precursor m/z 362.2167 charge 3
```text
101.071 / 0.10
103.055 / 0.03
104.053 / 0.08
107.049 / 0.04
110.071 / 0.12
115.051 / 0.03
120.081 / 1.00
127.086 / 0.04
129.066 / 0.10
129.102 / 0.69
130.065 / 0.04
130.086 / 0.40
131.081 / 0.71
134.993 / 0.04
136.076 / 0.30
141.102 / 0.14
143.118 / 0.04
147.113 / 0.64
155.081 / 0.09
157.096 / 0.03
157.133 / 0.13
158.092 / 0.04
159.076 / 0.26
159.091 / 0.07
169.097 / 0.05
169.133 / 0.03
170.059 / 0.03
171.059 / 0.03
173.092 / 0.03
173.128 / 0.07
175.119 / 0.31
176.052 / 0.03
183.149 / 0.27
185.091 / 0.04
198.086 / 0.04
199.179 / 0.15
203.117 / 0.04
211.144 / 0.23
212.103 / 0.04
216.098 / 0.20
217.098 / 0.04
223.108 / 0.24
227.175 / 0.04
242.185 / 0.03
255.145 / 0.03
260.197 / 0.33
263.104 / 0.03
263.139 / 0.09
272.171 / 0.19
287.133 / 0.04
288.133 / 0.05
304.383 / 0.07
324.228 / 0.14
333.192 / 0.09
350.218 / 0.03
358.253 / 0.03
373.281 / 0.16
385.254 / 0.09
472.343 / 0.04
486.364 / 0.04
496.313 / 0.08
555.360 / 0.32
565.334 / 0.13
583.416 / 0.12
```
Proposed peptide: SAGATNPIILK
ID confidence: confident, 99%
PTMs: none
Monoisotopic mass: 1083.6288 Da
Mass error: -0.5 ppm
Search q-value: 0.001
Protein match: Uncharacterized protein (PCOR1329_LOCUS76296, A0ABN9XFL0)
Residues: 99-109
Observed mass: 1083.628 Da
Marked peaks:
| m/z | ion |
|---|---|
| 129.10 | y1-H2O |
| 130.09 | y1-NH3 |
| 131.08 | a2 |
| 147.11 | y1 |
| 159.08 | b2 |
| 198.09 | b3-H2O |
| 216.10 | b3 |
| 242.19 | y2-H2O |
| 260.20 | y2 |
| 287.13 | b4 |
| 324.23 | internal-PII |
| 373.28 | y3 |
| 486.36 | y4 |
| 583.42 | y5 |

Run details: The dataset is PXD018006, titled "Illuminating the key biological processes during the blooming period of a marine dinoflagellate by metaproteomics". Taxonomy: Prorocentrum donghaiense. Metaproteomic comparison of field-collected cells of the bloom-forming marine dinoflagellate Prorocentrum donghaiense at non-bloom, mid-bloom and late-bloom stages, asking how high biomass growth is sustained under low CO2 and inorganic nutrients. The deposited runs appear to be high-pH fractions of peptide samples. Sample conditions: material: cells (field phytoplankton); setting: coastal sea, dinoflagellate bloom area; extract: tryptic peptides, high-pH reversed-phase fraction. Proteolytic enzyme: trypsin. Spectra were acquired by HCD fragmentation; the instrument was Q Exactive HF.